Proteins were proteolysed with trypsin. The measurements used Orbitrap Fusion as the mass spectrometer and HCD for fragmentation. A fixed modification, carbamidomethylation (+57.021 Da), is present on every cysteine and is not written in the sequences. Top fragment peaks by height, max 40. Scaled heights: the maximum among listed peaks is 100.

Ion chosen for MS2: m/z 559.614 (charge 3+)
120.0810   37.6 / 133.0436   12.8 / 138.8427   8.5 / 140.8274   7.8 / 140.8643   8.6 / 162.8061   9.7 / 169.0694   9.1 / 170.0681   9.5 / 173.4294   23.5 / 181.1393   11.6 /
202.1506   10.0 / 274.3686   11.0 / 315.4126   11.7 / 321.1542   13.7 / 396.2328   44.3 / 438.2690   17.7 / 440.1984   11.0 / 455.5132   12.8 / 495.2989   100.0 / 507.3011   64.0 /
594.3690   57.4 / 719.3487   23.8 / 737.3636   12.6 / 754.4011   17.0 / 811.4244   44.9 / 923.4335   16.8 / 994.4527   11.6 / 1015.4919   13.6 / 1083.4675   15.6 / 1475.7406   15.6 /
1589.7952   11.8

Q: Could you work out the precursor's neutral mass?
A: 1675.820 Da, which is the difference m/z − 1.00728 multiplied by 3.

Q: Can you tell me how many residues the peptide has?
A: Length: 15 residues.

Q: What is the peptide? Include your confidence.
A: PGHLQEGFGCVVTNR(+6)
ID confidence: high

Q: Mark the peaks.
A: 120.0810 [imm(F)] | 133.0436 [imm(C(cam))] | 181.1393 [y1] | 396.2328 [y3] | 495.2989 [y4] | 594.3690 [y5] | 719.3487 [b7] | 737.3636 [y6-NH3] | 754.4011 [y6] | 811.4244 [y7] | 923.4335 [b9] | 1083.4675 [b10]

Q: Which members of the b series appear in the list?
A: b7, b9 and b10.

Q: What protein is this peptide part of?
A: SERPINE1 mRNA-binding protein 1 (SERBP1, Q8NC51), residues 2 to 16.

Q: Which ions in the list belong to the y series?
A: y1, y3, y4, y5, y6 and y7.

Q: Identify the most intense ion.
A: The m/z 495.2989 peak is y4, meaning the last 4 residues (VTNR), charge 1+.